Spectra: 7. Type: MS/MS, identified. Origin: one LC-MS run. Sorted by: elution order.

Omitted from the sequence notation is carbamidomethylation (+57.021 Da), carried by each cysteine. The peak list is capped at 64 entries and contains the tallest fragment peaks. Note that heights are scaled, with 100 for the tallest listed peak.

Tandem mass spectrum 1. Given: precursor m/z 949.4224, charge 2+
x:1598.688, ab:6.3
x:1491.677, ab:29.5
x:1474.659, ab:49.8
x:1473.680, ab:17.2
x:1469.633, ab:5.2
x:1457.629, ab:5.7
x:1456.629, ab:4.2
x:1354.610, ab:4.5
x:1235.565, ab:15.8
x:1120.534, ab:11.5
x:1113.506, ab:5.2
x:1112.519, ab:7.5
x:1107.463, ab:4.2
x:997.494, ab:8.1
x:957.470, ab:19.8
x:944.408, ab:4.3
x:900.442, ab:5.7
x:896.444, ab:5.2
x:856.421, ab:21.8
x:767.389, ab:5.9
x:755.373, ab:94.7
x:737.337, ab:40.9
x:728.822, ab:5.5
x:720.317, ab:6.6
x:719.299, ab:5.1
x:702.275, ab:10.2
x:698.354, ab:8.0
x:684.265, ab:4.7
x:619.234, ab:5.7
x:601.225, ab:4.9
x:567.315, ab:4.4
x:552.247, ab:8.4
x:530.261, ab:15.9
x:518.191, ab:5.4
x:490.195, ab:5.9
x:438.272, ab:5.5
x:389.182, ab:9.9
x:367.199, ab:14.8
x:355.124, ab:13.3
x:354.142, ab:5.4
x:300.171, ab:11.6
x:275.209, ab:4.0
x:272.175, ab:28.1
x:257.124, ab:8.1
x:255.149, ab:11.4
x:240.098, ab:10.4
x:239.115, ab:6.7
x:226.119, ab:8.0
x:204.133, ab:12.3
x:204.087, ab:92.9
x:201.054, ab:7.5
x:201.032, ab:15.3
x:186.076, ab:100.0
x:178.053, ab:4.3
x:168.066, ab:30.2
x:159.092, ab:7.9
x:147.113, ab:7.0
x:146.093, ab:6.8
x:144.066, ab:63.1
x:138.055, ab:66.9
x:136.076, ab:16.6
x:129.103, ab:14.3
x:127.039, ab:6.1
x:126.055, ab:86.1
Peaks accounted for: 147.113 y1 +K; 275.209 y2 +K; 438.272 y3 +Y; 567.315 y4 +E; 767.389 y6 +AE; 896.444 y7 +E; 997.494 y8 +T; 1112.519 y9 +D; 1354.610 y11 +NQ; 1469.633 y12 +D; 1598.688 y13 +E; 300.171 b2 +WL; 129.103 y1-18; 272.175 a2; 136.076 imm(Y); 159.092 imm(W)
Peptide candidates:
1. WLEDNQDTEAEEYKK, probability 90%
Molecular formula: C82H120N20O32; Protein: Heat shock protein 70 (GEV33_013191, A0A8J6H8C6)

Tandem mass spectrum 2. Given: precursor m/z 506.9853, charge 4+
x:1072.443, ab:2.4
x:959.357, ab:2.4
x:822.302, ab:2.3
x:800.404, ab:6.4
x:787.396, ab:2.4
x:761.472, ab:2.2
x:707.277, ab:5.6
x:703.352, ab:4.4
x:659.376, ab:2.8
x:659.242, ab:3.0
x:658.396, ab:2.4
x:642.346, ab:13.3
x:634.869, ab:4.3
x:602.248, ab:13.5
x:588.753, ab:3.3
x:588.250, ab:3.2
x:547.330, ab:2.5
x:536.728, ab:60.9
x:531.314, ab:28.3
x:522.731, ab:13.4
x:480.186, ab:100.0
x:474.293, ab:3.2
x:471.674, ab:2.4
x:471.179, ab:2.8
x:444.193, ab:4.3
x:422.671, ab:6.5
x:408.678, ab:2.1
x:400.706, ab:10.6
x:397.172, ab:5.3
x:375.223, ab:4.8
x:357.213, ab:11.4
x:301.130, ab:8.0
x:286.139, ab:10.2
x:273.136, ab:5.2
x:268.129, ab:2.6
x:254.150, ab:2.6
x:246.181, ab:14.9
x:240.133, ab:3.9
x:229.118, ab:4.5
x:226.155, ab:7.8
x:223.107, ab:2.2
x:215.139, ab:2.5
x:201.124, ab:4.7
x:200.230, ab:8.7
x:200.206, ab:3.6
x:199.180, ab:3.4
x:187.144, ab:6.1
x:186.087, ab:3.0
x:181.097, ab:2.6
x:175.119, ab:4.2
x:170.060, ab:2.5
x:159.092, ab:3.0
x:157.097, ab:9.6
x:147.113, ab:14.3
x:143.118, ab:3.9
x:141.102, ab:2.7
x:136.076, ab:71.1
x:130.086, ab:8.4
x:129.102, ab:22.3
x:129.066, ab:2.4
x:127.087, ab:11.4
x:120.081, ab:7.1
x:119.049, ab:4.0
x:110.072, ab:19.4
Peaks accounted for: 147.113 y1 +K; 246.181 y2 +V; 375.223 y3 +E; 474.293 y4 +V; 531.314 y5 +G; 659.376 y6 +Q; 301.130 b2 +HY; 707.277 b5 +YNE; 422.671 b6^2 +H; 959.357 b7 +D; 480.186 b7^2; 1072.443 b8 +L; 536.728 b8^2; 602.248 b9^2 +M; 129.102 y1-18; 130.086 y1-17; 357.213 y3-18; 642.346 y6-17; 471.179 b7-18^2; 471.674 b7-17^2; 273.136 a2; 157.097 internal GV; 186.087 internal QG; 201.124 internal DL-28; 229.118 internal DL; 268.129 internal GVE-18; 286.139 internal GVE; 110.072 imm(H); 136.076 imm(Y)
Peptide candidates:
1. HYYNEHDLMYQGVEVK, probability 99%
Molecular formula: C91H129N23O28S

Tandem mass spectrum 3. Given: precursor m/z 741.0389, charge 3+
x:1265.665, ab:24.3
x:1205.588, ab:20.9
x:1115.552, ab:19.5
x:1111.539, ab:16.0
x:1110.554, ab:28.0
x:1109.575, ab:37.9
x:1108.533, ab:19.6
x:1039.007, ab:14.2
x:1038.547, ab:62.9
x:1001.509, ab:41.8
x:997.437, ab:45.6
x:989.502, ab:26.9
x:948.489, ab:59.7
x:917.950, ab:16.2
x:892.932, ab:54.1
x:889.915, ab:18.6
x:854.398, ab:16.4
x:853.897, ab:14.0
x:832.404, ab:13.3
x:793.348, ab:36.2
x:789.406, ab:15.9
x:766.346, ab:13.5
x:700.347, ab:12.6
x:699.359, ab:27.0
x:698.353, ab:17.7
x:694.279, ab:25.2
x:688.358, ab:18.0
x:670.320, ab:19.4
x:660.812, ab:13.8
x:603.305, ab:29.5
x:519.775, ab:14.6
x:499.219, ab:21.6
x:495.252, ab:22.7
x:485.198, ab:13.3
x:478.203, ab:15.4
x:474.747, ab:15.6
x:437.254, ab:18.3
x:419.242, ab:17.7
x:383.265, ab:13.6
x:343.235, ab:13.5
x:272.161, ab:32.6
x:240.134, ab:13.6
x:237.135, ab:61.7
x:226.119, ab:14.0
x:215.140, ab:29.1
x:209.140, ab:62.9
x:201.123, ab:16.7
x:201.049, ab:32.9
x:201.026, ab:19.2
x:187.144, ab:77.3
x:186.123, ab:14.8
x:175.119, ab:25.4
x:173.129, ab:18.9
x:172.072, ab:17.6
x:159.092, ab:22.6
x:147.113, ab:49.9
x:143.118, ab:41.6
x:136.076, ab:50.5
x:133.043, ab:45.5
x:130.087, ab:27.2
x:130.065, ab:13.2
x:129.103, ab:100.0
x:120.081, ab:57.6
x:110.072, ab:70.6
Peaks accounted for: 147.113 y1 +K; 1001.509 y9; 1115.552 y10 +N; 892.932 y17^2; 237.135 b2 +HV; 437.254 b4 +TV; 129.103 y1-18; 130.087 y1-17; 419.242 b4-18; 209.140 a2; 485.198 internal PGNTD; 110.072 imm(H); 159.092 imm(W)
Peptide candidates:
1. HVTVPGNTDGKNPDSWAANLK, probability 90%
Molecular formula: C96H149N29O32; Protein: Transferrin-like domain-containing protein (GEV33_008718, A0A8J6LC27)

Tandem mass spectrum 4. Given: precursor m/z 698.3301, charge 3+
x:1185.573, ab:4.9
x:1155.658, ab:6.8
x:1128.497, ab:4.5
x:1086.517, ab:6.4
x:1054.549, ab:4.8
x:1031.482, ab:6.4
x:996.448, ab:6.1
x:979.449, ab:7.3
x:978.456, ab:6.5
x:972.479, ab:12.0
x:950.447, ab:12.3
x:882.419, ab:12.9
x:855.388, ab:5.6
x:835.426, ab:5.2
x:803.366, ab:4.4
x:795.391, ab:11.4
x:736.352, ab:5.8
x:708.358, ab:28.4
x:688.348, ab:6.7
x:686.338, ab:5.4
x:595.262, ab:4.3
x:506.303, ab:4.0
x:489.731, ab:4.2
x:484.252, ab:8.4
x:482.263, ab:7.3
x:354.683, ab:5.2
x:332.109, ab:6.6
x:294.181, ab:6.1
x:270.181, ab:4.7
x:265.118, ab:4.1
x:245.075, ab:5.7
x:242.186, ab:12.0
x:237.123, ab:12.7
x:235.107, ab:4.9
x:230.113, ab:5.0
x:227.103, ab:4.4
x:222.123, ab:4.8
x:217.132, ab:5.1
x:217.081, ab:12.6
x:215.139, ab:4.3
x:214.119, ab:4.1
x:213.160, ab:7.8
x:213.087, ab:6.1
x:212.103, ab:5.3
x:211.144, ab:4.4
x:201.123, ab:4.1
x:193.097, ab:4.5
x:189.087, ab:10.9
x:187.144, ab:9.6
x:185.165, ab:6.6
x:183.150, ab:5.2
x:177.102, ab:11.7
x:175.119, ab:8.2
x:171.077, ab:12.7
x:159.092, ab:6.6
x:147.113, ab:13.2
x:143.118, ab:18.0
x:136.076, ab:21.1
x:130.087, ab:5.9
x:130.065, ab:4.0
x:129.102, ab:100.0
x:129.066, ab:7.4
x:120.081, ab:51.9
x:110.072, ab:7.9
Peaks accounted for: 147.113 y1 +K; 294.181 y2 +F; 482.263 y4 +ST; 708.358 y6 +PE; 354.683 y6^2; 795.391 y7 +S; 882.419 y8 +S; 265.118 b2 +TY; 506.303 b4 +KI; 736.352 b6 +DD; 835.426 b7 +V; 950.447 b8 +D; 129.102 y1-18; 130.087 y1-17; 978.456 y9-18; 979.449 y9-17; 489.731 y9-18^2; 237.123 a2; 120.081 imm(F); 136.076 imm(Y)
Peptide candidates:
1. TYKIDDVDFNSSPESTFK, probability 99%
Molecular formula: C93H137N21O34

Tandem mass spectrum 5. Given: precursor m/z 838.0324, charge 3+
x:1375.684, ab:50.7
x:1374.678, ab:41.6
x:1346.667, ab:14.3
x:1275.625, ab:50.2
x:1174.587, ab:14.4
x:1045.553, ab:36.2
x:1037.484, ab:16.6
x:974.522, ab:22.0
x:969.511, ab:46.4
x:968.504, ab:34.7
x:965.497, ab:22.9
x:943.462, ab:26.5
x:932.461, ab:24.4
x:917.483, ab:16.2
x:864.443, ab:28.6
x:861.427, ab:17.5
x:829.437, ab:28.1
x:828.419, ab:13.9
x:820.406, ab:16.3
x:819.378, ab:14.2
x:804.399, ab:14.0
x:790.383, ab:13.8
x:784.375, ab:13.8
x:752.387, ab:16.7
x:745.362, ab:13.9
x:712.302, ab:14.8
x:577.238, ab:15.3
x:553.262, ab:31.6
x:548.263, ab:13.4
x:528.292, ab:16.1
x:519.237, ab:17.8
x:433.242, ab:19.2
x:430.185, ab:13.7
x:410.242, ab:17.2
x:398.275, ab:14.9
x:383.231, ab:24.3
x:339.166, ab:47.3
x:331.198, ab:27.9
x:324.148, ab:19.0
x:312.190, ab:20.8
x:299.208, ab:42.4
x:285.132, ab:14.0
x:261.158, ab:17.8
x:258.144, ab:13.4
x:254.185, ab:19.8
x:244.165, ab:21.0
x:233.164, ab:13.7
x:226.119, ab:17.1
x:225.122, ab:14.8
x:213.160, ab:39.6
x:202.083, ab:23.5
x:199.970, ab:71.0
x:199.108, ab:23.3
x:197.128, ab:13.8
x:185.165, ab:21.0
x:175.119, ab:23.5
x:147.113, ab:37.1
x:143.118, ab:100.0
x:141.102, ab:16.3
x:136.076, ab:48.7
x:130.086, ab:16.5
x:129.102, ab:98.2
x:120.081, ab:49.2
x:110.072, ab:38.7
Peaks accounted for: 147.113 y1 +K; 244.165 y2 +P; 331.198 y3 +S; 864.443 y8; 965.497 y9 +T; 324.148 b2 +HW; 712.302 b6; 129.102 y1-18; 130.086 y1-17; 110.072 imm(H); 120.081 imm(F)
Peptide candidates:
1. HWSTAECNNFNDATDGTIFSPK, probability 90%
Molecular formula: C108H154N30O38S; Protein: Scavenger receptor class B member 1 (GEV33_013667, A0A8J6H772)

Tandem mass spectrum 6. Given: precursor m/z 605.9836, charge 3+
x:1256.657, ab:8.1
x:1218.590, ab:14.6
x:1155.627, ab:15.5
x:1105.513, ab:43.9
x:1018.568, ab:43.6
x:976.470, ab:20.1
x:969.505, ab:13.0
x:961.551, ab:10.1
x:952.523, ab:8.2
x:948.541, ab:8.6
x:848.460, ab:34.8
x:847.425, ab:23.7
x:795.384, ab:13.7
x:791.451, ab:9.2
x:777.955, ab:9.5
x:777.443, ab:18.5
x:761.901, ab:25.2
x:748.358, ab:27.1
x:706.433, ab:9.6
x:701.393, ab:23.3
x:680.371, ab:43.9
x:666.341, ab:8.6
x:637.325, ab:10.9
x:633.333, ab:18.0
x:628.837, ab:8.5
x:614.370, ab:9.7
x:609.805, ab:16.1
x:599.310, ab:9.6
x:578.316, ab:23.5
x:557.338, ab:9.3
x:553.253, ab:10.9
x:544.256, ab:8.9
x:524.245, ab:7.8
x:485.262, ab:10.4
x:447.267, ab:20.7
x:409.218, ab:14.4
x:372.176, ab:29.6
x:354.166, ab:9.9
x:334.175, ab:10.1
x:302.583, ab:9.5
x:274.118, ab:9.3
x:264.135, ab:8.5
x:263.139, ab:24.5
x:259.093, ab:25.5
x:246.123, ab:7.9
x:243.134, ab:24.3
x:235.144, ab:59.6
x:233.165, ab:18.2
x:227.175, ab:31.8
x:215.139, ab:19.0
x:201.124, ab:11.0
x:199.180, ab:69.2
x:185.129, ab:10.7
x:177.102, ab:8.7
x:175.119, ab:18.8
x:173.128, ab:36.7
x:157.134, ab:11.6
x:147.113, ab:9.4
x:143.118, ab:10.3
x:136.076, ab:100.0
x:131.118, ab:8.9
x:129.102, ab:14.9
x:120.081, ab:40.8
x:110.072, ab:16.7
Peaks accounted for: 175.119 y1 +R; 447.267 y4 +KSG; 633.333 y6 +AD; 748.358 y7 +D; 847.425 y8 +V; 976.470 y9 +E; 1105.513 y10 +E; 553.253 y10^2; 1218.590 y11 +I; 609.805 y11^2; 666.341 y12^2 +L; 795.384 y14^2 +EE; 227.175 b2 +IL; 485.262 b4 +EE; 969.505 b8; 544.256 y10-18^2; 199.180 a2; 354.166 internal LEE-18; 372.176 internal LEE
Peptide candidates:
1. ILEELIEEVDADKSGR, probability 99%
Molecular formula: C77H130N20O30; Protein: EF-hand domain-containing protein (GEV33_011370, A0A8J6L9X2)
Likely also present: VYAILTHGIFSGPAITR (3+), giving 263.139 b2; 334.175 b3; 557.338 y5; 701.393 y7; 848.460 y8; 961.551 y9; 1018.568 y10; 1155.627 y11

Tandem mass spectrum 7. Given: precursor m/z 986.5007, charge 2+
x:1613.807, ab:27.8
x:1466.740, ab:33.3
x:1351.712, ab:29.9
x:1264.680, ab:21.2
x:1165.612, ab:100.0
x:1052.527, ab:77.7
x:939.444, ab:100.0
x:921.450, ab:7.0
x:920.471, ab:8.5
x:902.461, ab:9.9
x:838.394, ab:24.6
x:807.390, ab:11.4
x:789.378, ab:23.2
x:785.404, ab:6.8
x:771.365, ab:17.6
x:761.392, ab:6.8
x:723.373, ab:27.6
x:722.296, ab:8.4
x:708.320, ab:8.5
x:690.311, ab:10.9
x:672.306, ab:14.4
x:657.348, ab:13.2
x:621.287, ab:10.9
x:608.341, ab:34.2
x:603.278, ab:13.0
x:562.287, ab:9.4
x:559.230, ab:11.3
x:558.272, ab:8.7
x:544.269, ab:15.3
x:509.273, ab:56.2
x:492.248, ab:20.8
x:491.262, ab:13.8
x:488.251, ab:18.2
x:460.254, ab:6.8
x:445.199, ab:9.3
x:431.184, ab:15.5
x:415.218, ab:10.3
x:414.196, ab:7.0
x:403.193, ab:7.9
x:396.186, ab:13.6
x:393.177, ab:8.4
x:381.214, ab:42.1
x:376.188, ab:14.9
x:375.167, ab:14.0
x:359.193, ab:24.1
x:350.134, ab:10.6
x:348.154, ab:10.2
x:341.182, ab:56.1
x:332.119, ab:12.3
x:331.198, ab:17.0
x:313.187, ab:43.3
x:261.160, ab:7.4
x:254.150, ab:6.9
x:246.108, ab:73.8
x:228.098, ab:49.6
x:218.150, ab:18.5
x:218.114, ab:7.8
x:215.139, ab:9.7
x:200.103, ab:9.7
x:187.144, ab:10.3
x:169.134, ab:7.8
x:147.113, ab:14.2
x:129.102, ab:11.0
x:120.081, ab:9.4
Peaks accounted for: 147.113 y1 +K; 218.150 y2 +A; 381.214 y3 +Y; 509.273 y4 +Q; 608.341 y5 +V; 723.373 y6 +D; 838.394 y7 +D; 939.444 y8 +T; 1052.527 y9 +I; 1165.612 y10 +L; 1264.680 y11 +V; 1351.712 y12 +S; 1466.740 y13 +D; 1613.807 y14 +F; 246.108 b3 +SGT; 359.193 b4 +I; 621.287 b6 +FD; 708.320 b7 +S; 807.390 b8 +V; 920.471 b9 +L; 129.102 y1-18; 491.262 y4-18; 492.248 y4-17; 228.098 b3-18; 341.182 b4-18; 488.251 b5-18; 603.278 b6-18; 690.311 b7-18; 789.378 b8-18; 902.461 b9-18; 218.114 a3; 331.198 a4; 187.144 internal TI-28; 215.139 internal TI; 261.160 internal IF; 350.134 internal FDS; 376.188 internal IFD; 415.218 internal DSVL; 120.081 imm(F)
Peptide candidates:
1. SGTIFDSVLITDDVQYAK, probability 99%
Molecular formula: C88H138N20O31; Protein: Vesicle-fusing ATPase (GEV33_010984, A0A8J6HBT9)

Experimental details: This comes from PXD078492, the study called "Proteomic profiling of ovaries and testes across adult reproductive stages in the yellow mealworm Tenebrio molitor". Species: Tenebrio molitor. The study profiles the proteomes of adult yellow mealworm gonads to follow reproductive ageing. Ovaries and testes were taken from one eclosion cohort at 1, 20 and 50 days after eclosion: newly emerged adults, peak oviposition and post-peak. Peptides were produced with trypsin as the protease. The instrument in this experiment was Q Exactive HF; ions were fragmented by HCD.